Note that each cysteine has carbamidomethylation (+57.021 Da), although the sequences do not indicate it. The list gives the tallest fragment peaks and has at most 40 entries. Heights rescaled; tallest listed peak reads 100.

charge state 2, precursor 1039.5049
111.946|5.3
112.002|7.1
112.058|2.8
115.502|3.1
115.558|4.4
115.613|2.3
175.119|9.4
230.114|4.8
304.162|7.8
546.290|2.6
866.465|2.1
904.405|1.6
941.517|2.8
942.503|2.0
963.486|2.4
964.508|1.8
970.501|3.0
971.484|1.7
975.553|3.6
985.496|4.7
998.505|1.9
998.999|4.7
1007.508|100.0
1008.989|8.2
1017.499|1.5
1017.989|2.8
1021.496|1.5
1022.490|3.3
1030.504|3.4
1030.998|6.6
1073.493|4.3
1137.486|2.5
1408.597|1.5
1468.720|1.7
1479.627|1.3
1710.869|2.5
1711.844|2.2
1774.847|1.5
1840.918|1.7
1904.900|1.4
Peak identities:
- 175.119: y1 +R
- 304.162: y2 +E
- 546.290: y4 +LE
- 1137.486: y9
- 230.114: b2 +TQ
- 941.517: b8
- 1774.847: b15
- 1073.493: y9-CH4SO
- 1468.720: b13-CH4SO
- 1007.508: precursor-CH4SO²⁺
- 1030.504: precursor-H2O²⁺
- 1030.998: precursor-NH3²⁺
Possible identities:
1) TQINSQLRPM(ox)MSELEER, 45%
2) TQINSQLRPMM(ox)SELEER, 40%
Same sequence; the site is what is uncertain.
From protein: Laminin subunit gamma-2 (LAMC2, Q13753); Organism: Homo sapiens; Measured neutral mass: 2076.995 Da

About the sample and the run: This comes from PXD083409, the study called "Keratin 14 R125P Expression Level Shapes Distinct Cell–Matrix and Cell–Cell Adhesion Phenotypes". Sample: Homo sapiens. Sample details: material: integrin adhesion complexes from keratinocytes; time: 72 h culture; extract: DTBP-crosslinked integrin adhesion complex isolation, in-gel trypsin digestion. The peptides come from proteins digested with trypsin. The experiment used Q Exactive HF as its mass spectrometer.